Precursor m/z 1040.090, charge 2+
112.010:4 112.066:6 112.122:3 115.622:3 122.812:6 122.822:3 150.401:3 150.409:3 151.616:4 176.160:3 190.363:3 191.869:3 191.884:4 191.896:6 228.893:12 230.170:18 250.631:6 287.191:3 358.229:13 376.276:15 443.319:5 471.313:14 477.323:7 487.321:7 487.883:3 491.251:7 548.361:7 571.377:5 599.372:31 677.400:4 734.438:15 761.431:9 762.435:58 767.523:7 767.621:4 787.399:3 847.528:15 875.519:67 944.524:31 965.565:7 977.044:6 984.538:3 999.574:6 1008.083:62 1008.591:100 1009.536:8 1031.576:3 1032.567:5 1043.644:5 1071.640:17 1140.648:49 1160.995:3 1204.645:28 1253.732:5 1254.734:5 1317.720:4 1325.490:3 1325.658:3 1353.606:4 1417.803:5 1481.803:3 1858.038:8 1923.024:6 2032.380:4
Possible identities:
1) [TMT6plex]-GALQYIPVPSM[Oxidation]EATK[TMT6plex] (probable, 90%)
PTMs: a TMT 6/10/11-plex tag on the N-terminus, oxidation on M11 and a TMT 6/10/11-plex tag on K15 | Formula: C88[13C]8H157N19[15N]2O27S | Matched intensity: 76% | Bonds covered: 11 of 14
Peaks accounted for:
| m/z | ion |
|---|---|
| 1008.59 | precursor-CH4SO++ isotope |
| 875.52 | b6+ |
| 1008.08 | precursor-CH4SO++ |
| 762.44 | b5+ |
| 1140.65 | y9-CH4SO+ |
| 944.52 | y7-CH4SO+ |
| 599.37 | b4+ |
| 1204.65 | y9+ |
| 230.17 | cleaved tag |
| 1071.64 | b8+ |
| 734.44 | a5+ |
| 847.53 | a6+ |
| 376.28 | y1+ |
| 471.31 | b3+ |
| 358.23 | b2+ |
| 477.32 | y2+ |
| 548.36 | y3+ |
| 1254.73 | y10-CH4SO+ isotope |
| 1043.64 | a8+ |
| 1253.73 | y10-CH4SO+ |
| 571.38 | a4+ |
| 443.32 | a3+ |
| 677.40 | y4+ |
| 1317.72 | y10+ |
| 1031.58 | precursor-NH3++ |
| 287.19 | b1+ |

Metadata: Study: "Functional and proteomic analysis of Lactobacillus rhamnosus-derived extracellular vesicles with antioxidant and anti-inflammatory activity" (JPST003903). Species sampled: Lacticaseibacillus rhamnosus. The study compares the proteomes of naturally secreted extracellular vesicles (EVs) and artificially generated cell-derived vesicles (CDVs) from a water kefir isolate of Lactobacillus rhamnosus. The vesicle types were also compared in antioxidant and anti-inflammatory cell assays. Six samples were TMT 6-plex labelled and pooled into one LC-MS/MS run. The sample: strain: BS-Pro-8 (KCTC 15876BP); material: bacterial vesicles (extracellular vesicles and cell-derived vesicles, pooled); method: TMT 6-plex, nano-LC C18, Orbitrap Exploris 480; tmt channels: extracellular vesicles and cell-derived vesicles. enzyme=trypsin. Fragmentation technique: HCD.